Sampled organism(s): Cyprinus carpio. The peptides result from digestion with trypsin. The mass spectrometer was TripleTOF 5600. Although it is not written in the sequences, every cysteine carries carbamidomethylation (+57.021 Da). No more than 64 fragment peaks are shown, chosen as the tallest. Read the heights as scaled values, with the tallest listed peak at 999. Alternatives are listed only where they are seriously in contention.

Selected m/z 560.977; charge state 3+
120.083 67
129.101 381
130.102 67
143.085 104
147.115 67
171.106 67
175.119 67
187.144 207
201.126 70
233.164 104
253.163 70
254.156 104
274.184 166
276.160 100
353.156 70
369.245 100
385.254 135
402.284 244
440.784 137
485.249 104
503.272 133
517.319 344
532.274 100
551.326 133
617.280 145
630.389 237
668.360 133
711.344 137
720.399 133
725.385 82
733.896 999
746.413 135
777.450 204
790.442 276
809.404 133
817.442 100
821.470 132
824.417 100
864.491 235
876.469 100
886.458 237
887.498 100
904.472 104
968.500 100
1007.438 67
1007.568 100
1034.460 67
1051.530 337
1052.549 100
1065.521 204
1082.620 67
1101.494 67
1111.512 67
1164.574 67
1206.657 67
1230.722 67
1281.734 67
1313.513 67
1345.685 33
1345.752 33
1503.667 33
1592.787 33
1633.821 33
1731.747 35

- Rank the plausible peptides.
  TLNNRFASFIDKVR, firm, 99%

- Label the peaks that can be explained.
  733.896 (y12²⁺) | 517.319 (y4) | 1051.530 (b9) | 790.442 (y13²⁺) | 402.284 (y3) | 886.458 (b8-H2O) | 630.389 (y5) | 864.491 (y7) | 187.144 (a2) | 777.450 (y6) | 274.184 (y2) | 385.254 (y3-NH3) | 668.360 (y11-NH3²⁺) | 904.472 (b8) | 817.442 (b7) | 876.469 (a8) | 725.385 (y12-NH3²⁺) | 1082.620 (y9) | 120.083 (imm. F) | 175.119 (y1)